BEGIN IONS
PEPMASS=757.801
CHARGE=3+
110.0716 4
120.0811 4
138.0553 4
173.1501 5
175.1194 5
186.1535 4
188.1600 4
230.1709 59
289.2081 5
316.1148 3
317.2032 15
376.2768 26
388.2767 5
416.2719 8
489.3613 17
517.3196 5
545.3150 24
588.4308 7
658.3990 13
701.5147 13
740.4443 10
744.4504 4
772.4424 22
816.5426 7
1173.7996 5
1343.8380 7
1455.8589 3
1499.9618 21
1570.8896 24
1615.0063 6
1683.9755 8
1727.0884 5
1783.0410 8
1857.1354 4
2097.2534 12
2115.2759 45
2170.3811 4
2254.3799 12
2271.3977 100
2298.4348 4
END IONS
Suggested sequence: [TMT6plex]-SVELNPTQK[TMT6plex]DLVLK[TMT6plex]
Conf.: 0.99
PTMs: a TMT 6/10/11-plex tag on the N-terminus, a TMT 6/10/11-plex tag on K9 and a TMT 6/10/11-plex tag on K14
Molecular formula: C94[13C]12H182N21[15N]3O29
Calculated monoisotopic mass: 2270.3818 Da
Share of listed intensity explained: 75%
Backbone bonds with an ion: 11 of 13
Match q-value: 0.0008
Observed mass: 2270.381 Da
Annotation: 230.1709 (cleaved tag), 289.2081 (a1), 317.2032 (b1), 376.2768 (y1), 388.2767 (a2), 416.2719 (b2), 489.3613 (y2), 517.3196 (a3), 545.3150 (b3), 588.4308 (y3), 658.3990 (b4), 701.5147 (y4), 744.4504 (a5), 772.4424 (b5), 816.5426 (y5), 1173.7996 (y6), 1455.8589 (b9), 1499.9618 (y9), 1570.8896 (b10), 1683.9755 (b11), 1727.0884 (y11), 1783.0410 (b12), 2271.3977 (parent)

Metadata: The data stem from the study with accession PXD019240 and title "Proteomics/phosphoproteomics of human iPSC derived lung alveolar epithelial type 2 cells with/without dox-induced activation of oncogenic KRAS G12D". The sample material stems from Homo sapiens. Sample conditions: strain: iPSC line with NKX2-1 GFP and SFTPC tdTomato reporters; material: iPSC-derived alveolar epithelial type 2 cells; genotype: doxycycline-inducible KRAS G12D in AAVS1; extract: whole proteome; tmt mix: doxycycline vs vehicle. Digest: trypsin. Mass spectrometer used: Q Exactive HF-X. The software merged each recognised isotope cluster into one peak at charge 1.